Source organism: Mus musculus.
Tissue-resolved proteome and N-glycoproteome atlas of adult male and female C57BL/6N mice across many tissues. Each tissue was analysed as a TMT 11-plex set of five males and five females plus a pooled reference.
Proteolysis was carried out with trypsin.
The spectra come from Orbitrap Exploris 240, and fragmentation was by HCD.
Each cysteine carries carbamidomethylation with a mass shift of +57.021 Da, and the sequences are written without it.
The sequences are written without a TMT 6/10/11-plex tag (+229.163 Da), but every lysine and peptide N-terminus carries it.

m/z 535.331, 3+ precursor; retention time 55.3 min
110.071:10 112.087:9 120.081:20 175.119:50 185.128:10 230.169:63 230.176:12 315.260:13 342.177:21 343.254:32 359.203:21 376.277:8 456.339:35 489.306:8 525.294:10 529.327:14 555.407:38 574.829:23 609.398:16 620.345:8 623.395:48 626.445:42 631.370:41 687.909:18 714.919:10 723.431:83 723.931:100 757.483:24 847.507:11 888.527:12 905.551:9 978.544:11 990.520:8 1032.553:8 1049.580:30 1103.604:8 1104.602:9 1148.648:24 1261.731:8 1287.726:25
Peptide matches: {"LIVAMMKPSR": "99%"}
Elemental formula: C66[13C]8H132N16[15N]2O16S2
Organism: Mus musculus
Measured neutral mass: 1602.971 Da
Peaks accounted for:
- y1+, 175.119
- y3+, 359.203
- y5+, 847.507
- y6+, 978.544
- y7+, 1049.580
- y7++, 525.294
- y8+, 1148.648
- y8++, 574.829
- y9+, 1261.731
- y9++, 631.370
- b1+, 343.254
- b2+, 456.339
- b3+, 555.407
- b4+, 626.445
- b5+, 757.483
- b6+, 888.527
- b7++, 623.395
- y3-NH3+, 342.177
- y7-NH3+, 1032.553
- a1+, 315.260
- prec-H2O+++, 529.327
- internal MK, 489.306
- internal MMK, 620.345
- imm R-NH3, 112.087
- whole tag, 230.169